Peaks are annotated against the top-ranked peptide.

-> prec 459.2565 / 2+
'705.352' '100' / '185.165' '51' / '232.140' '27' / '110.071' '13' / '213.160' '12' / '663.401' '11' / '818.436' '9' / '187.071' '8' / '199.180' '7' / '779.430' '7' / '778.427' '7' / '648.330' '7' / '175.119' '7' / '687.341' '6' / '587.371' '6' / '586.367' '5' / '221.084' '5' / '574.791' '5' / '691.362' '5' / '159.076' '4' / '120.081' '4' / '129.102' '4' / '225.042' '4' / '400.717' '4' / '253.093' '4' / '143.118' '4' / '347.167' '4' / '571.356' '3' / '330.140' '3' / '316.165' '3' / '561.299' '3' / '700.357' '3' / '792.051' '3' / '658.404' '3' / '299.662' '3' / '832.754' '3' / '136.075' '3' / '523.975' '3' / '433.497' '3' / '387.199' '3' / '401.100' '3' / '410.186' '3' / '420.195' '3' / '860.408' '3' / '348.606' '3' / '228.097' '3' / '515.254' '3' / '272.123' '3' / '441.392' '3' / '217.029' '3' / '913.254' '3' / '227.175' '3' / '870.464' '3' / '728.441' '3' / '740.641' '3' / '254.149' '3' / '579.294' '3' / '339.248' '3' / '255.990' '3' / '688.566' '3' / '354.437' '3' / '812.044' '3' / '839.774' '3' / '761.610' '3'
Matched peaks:
175.119  y1
232.140  y2
347.167  y3
561.299  y5
648.330  y6
705.352  y7
818.436  y8
213.160  b2
330.140  y3-17
687.341  y7-18
400.717  y8-18(2+)
185.165  a2
ID: VLGSTIDGR
Conf.: firm
Modifications: none
Molecular formula: C38H68N12O14
Precursor error: +0.7 ppm
Intensity explained: 53%
Bond coverage: 7 of 8
Protein: Peptidase M14 domain-containing protein (CHLRE_13g565600v5, A0A2K3CZD0)
Measured neutral mass: 916.498 Da
Order not fixed by the main ion series: T5-I6

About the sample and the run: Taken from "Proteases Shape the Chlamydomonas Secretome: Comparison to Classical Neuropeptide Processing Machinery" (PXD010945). Sampled organism(s): Chlamydomonas reinhardtii. Soluble secretome of mating Chlamydomonas reinhardtii gametes (plus and minus mixed) was analysed to find proteases and cleaved extracellular matrix proteins such as pherophorins. Proteins were fractionated by SDS-PAGE gel slices and identified by LC-MS/MS. Runs are replicate secretome preparations without a comparison between conditions. The sample: material: soluble secretome of mating gametes; extract: SDS-PAGE gel slice, tryptic digest. Cleavage enzyme: trypsin. For these measurements the instrument was Orbitrap Fusion.